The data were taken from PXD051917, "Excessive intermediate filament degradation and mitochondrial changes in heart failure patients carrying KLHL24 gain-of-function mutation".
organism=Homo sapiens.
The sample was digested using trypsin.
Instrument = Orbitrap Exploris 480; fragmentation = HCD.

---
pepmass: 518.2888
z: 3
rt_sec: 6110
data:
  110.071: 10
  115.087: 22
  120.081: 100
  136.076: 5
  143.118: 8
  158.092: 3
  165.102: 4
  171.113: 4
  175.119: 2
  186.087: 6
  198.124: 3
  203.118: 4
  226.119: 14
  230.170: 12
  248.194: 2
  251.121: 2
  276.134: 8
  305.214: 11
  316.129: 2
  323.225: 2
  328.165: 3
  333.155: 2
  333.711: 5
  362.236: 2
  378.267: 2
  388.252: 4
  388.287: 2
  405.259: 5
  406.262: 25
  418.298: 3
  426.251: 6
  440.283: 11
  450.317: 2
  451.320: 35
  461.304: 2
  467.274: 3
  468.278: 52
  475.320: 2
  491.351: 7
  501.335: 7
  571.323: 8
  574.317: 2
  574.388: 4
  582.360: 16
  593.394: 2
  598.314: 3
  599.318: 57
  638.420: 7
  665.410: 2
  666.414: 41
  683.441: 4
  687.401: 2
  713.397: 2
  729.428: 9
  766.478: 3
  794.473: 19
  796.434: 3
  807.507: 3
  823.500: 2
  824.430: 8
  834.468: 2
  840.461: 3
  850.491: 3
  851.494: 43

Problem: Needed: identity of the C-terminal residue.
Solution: K, that is, lysine.

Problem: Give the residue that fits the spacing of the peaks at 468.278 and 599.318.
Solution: The interval measures 131.040 and matches methionine (M), residue mass 131.040.

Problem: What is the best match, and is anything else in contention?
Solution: {"(+304.21)-YMPQFMK(+304.21)": 0.98}

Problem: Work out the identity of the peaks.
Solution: 120.081 Imm-F; 136.076 Imm-Y; 198.124 int PQ-CO; 226.119 int PQ; 276.134 int QF; 305.214 cleaved tag; 440.283 a1; 451.320 y1; 468.278 b1; 571.323 a2; 582.360 y2; 599.318 b2; 729.428 y3; 796.434 a4; 824.430 b4; 840.461 y4-NH3

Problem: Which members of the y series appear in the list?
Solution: y1, y2 and y3.